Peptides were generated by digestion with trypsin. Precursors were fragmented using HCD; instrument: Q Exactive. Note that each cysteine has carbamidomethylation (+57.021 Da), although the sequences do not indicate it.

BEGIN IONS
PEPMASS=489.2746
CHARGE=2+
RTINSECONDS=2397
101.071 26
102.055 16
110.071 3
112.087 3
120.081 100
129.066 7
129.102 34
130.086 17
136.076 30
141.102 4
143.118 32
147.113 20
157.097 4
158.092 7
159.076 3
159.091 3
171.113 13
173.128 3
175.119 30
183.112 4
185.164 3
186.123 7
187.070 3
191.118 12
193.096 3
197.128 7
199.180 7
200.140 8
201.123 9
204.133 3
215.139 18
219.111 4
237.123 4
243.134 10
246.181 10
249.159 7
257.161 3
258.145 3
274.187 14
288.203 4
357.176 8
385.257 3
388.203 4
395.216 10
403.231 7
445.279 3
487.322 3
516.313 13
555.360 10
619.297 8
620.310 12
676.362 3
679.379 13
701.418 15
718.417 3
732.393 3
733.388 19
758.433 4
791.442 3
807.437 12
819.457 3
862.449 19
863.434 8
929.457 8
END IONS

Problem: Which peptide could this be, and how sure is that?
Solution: GIQYIEVR (confident)

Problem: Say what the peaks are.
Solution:
143.118,a(2)
136.076,Y immonium
175.119,y(1)
101.071,Q immonium
102.055,E immonium
274.187,y(2)
171.113,b(2)
679.379,y(5)
516.313,y(4)
807.437,y(6)
395.216,y(6)-18(2+)
158.092,y(1)-17
403.231,y(3)
257.161,y(2)-17
112.087,R-17 immonium

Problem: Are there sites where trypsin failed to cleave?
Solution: No site was missed.

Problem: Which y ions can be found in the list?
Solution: y1, y2, y3, y4, y5 and y6.

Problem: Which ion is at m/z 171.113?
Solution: You are looking at b(2) at m/z 171.113, which corresponds to the first 2 residues (GI), charge 1+.

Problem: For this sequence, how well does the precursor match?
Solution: Computed m/z 489.2744, giving +0.5 ppm error.